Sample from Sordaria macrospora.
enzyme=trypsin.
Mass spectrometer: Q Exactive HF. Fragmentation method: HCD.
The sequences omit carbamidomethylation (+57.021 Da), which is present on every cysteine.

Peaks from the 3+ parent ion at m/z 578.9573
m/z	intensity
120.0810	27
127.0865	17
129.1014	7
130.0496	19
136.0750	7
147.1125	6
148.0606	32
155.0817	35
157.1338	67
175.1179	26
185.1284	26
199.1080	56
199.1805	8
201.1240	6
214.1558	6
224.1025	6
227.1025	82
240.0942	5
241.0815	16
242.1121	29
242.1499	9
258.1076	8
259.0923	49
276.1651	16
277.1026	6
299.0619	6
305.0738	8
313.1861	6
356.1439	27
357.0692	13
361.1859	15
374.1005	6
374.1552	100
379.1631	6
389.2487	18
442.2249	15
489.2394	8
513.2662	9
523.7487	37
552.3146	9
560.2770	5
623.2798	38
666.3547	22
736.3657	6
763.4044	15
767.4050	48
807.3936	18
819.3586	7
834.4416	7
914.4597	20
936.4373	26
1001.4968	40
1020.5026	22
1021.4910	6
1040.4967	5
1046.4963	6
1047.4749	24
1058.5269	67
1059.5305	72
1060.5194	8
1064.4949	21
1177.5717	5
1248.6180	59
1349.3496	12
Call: AIQEAIHAGEIDIPEE
Posterior probability: 0.99
Share of listed intensity explained: 33% | Protein match: 60S ribosomal protein L12 (SMACR_04007, A0A8S8ZKE5) | Protein positions: 150-165 | Measured neutral mass: 1733.850 Da | Order not fixed by the main ion series: A1-I2, I6-H7, G9-E10, I11-D12
Marked peaks:
120.0810	27	unassigned
127.0865	17	unassigned
129.1014	7	unassigned
130.0496	19	y1-H2O
136.0750	7	unassigned
147.1125	6	unassigned
148.0606	32	y1
155.0817	35	unassigned
157.1338	67	a2
175.1179	26	unassigned
185.1284	26	b2
199.1080	56	unassigned
199.1805	8	unassigned
201.1240	6	unassigned
214.1558	6	unassigned
224.1025	6	unassigned
227.1025	82	unassigned
240.0942	5	unassigned
241.0815	16	unassigned
242.1121	29	unassigned
242.1499	9	unassigned
258.1076	8	AGE internal
259.0923	49	y2-H2O
276.1651	16	unassigned
277.1026	6	y2
299.0619	6	unassigned
305.0738	8	unassigned
313.1861	6	b3
356.1439	27	y3-H2O
357.0692	13	unassigned
361.1859	15	unassigned
374.1005	6	unassigned
374.1552	100	y3
379.1631	6	unassigned
389.2487	18	unassigned
442.2249	15	b4
489.2394	8	unassigned
513.2662	9	b5
523.7487	37	unassigned
552.3146	9	unassigned
560.2770	5	unassigned
623.2798	38	unassigned
666.3547	22	unassigned
736.3657	6	unassigned
763.4044	15	b7
767.4050	48	unassigned
807.3936	18	unassigned
819.3586	7	unassigned
834.4416	7	b8
914.4597	20	unassigned
936.4373	26	unassigned
1001.4968	40	unassigned
1020.5026	22	b10
1021.4910	6	unassigned
1040.4967	5	unassigned
1046.4963	6	unassigned
1047.4749	24	unassigned
1058.5269	67	unassigned
1059.5305	72	unassigned
1060.5194	8	unassigned
1064.4949	21	unassigned
1177.5717	5	unassigned
1248.6180	59	b12
1349.3496	12	unassigned